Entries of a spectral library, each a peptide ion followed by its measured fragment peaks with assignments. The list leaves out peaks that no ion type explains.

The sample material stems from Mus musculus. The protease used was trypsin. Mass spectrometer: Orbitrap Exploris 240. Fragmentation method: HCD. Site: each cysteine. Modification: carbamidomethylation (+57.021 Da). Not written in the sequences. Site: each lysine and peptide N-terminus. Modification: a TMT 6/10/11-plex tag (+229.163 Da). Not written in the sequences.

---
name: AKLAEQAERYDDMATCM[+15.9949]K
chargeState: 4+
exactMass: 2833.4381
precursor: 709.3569
mass_to_charge: [133.04, 136.07, 230.17, 273.21, 329.73, 376.27, 386.27, 421.79, 459.31, 485.95, 486.31, 523.30, 550.34, 578.65, 585.86, 616.99, 619.33, 650.38, 660.67, 683.33, 684.35, 693.36, 693.61, 718.03, 719.91, 791.42, 867.47, 916.47, 922.45, 924.98, 971.61, 990.50, 1026.02, 1037.48, 1067.54]
rel_int: [9, 8, 50, 6, 7, 26, 7, 10, 30, 7, 15, 9, 15, 28, 15, 77, 31, 15, 10, 6, 18, 60, 100, 11, 17, 13, 7, 20, 27, 34, 5, 16, 15, 12, 7]
assignment: ["immonium C(cam)", "immonium Y", "intact tag", "a1", "b2^2", "y1", "b3^2", "b4^2", "y2-CH4SO", "b9^3", "b5^2", "y2", "b6^2", "b11^3", "b7^2", "b12^3", "y3-CH4SO", "b8^2", "b13^3", "y3", "b14^3", "precursor-CH4SO^4", "precursor-CH4SO^4 13C", "b15^3", "b9-NH3^2", "y5-CH4SO", "b11^2", "b12-NH3^2", "y6-CH4SO", "b12^2", "b5", "b13^2", "b14^2", "y7-CH4SO", "b15-H2O^2"]
Match probability: 0.99

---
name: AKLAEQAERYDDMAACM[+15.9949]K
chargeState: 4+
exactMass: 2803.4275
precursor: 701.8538
mass_to_charge: [133.04, 136.07, 230.17, 273.21, 301.20, 329.73, 376.27, 386.27, 421.79, 459.31, 485.95, 486.31, 523.30, 550.34, 578.65, 585.86, 616.99, 619.33, 650.38, 660.67, 683.33, 684.35, 685.85, 686.10, 686.35, 690.37, 708.03, 719.91, 754.37, 761.41, 858.96, 867.47, 892.44, 916.47, 924.98, 990.50, 1007.47, 1026.02, 1061.54]
rel_int: [18, 10, 56, 11, 6, 9, 31, 10, 13, 37, 7, 17, 9, 19, 37, 16, 93, 42, 19, 17, 7, 23, 63, 100, 70, 33, 18, 17, 6, 14, 6, 11, 35, 30, 47, 19, 16, 27, 16]
assignment: ["immonium C(cam)", "immonium Y", "intact tag", "a1", "b1", "b2^2", "y1", "b3^2", "b4^2", "y2-CH4SO", "b9^3", "b5^2", "y2", "b6^2", "b11^3", "b7^2", "b12^3", "y3-CH4SO", "b8^2", "b13^3", "y3", "b14^3", "precursor-CH4SO^4", "precursor-CH4SO^4 13C", "precursor-CH4SO^4 13C2", "y4-CH4SO", "b15^3", "b9-NH3^2", "y4", "y5-CH4SO", "b11-NH3^2", "b11^2", "y6-CH4SO", "b12-NH3^2", "b12^2", "b13^2", "y7-CH4SO", "b14^2", "b15^2"]
Match probability: 0.99

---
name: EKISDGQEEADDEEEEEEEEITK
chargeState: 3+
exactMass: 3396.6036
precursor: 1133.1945
mass_to_charge: [230.17, 241.08, 245.07, 259.09, 358.73, 359.21, 370.12, 376.27, 388.13, 477.32, 516.30, 544.81, 590.40, 608.84, 673.36, 701.43, 716.46, 719.44, 737.88, 773.40, 801.55, 829.55, 830.47, 830.91, 848.48, 879.42, 888.42, 944.44, 952.94, 959.51, 977.52, 1017.47, 1031.60, 1072.98, 1081.99, 1106.56, 1202.01, 1211.03, 1211.53, 1216.68, 1217.58, 1235.60, 1345.72, 1364.64, 1493.68, 1660.83]
rel_int: [54, 18, 8, 22, 7, 10, 14, 48, 7, 91, 100, 11, 47, 30, 61, 9, 21, 43, 72, 24, 8, 14, 8, 38, 50, 13, 70, 9, 31, 7, 34, 18, 46, 7, 16, 29, 7, 8, 12, 14, 7, 23, 11, 12, 8, 10]
assignment: ["intact tag", "int EE-H2O", "int DE", "int EE", "b2^2", "b1", "int EEE-H2O", "y1", "int EEE", "y2", "b5^2", "b6^2", "y3", "b7^2", "b8^2", "y4-H2O", "b2", "y4", "b9^2", "b10^2", "a3", "b3", "y5-H2O", "b11^2", "y5", "b12-H2O^2", "b12^2", "b13-NH3^2", "b13^2", "y6-H2O", "y6", "b14^2", "b5", "b15-H2O^2", "b15^2", "y7", "b17-H2O^2", "b17^2", "b17^2 13C", "b7", "y8-H2O", "y8", "b8", "y9", "y10", "b11"]
Match probability: 0.99

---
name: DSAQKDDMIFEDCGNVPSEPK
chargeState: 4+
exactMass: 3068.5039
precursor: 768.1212
mass_to_charge: [120.08, 133.04, 157.09, 167.08, 172.07, 185.09, 230.17, 237.16, 248.07, 249.12, 276.06, 277.11, 296.12, 314.13, 332.10, 345.19, 376.27, 393.73, 447.12, 473.32, 494.79, 552.30, 584.35, 600.81, 602.36, 609.81, 671.38, 675.33, 689.39, 731.87, 786.44, 805.41, 869.92, 927.44, 1035.96, 1092.98, 1218.62, 1349.65, 1462.74]
rel_int: [12, 4, 7, 11, 3, 8, 34, 6, 5, 4, 6, 3, 8, 5, 4, 7, 17, 14, 4, 100, 6, 15, 8, 4, 9, 78, 4, 82, 26, 76, 91, 30, 31, 26, 4, 10, 4, 4, 4]
assignment: ["immonium F", "immonium C(cam)", "int PS-CO", "int PS-H2O", "int GN", "int PS", "intact tag", "y2^2", "int DC-CO", "int FE-CO", "int DC", "int FE", "int PSE-H2O", "int PSE", "int CGN", "b1", "y1", "y5^2", "int DCGN", "y2", "b5^2", "b6^2", "y3-H2O", "b7-H2O^2", "y3", "b7^2", "y4-H2O", "b8^2", "y4", "b9^2", "y5", "b10^2", "b11^2", "b12^2", "b14^2", "b15^2", "b7", "b8", "b9"]
Match probability: 0.99

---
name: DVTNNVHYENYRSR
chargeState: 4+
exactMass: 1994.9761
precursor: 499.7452
mass_to_charge: [110.07, 112.09, 136.07, 158.09, 175.12, 230.17, 237.13, 262.15, 301.12, 345.19, 348.18, 375.51, 375.84, 416.26, 444.26, 494.23, 505.26, 527.29, 545.30, 562.76, 659.35, 678.32, 745.39, 756.36, 773.39, 807.36, 970.42, 987.46]
rel_int: [100, 7, 16, 6, 31, 66, 6, 8, 7, 25, 8, 8, 9, 7, 19, 17, 6, 8, 11, 38, 20, 6, 7, 6, 22, 5, 9, 5]
assignment: ["immonium H", "immonium R-NH3", "immonium Y", "y1-NH3", "y1", "intact tag", "int VH", "y2", "int HY", "b1", "y5^2", "y8^3", "y8^3 13C", "a2", "b2", "y7^2", "b7^2", "b3-H2O", "b3", "y8^2", "b4", "y5-NH3", "a5", "b5-NH3", "b5", "y6-NH3", "y7-NH3", "y7"]
Match probability: 0.99